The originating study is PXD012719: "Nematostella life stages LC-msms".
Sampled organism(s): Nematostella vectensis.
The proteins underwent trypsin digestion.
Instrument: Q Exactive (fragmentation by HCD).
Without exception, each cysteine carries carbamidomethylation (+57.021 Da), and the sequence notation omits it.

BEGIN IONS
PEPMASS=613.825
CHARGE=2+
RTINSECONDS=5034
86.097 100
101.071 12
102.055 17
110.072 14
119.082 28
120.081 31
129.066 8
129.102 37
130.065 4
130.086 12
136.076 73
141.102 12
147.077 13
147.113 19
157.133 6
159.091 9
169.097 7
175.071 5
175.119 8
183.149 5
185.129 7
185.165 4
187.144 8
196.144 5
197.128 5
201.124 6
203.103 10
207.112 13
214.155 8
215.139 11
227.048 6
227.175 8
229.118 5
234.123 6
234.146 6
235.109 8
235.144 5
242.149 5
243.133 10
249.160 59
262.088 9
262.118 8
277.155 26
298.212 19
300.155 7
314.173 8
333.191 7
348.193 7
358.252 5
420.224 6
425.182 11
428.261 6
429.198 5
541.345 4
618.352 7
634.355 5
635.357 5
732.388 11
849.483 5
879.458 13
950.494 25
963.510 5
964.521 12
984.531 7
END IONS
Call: LYAFNSGDLVK
Chance of being right: 0.99
Modified residues: none
Calculated mass: 1225.6343 Da
Cleavages seen: 5 of 10
Protein match: 26S proteasome non-ATPase regulatory subunit 13 (NEMVEDRAFT_v1g79078, A7RF73)
Taxon: Nematostella vectensis
Measured neutral mass: 1225.635 Da
Labelled peaks: imm. L/I = 86.10, imm. Y = 136.08, a2 = 249.16, y1-H2O = 129.10, imm. F = 120.08, b2 = 277.16, y9 = 950.49, y1 = 147.11, YA-CO internal = 207.11, y8 = 879.46, y1-NH3 = 130.09, y7 = 732.39, FN internal = 262.12, YA internal = 235.11, b3 = 348.19, y6 = 618.35, DL-CO internal = 201.12, FN-CO internal = 234.12, DL internal = 229.12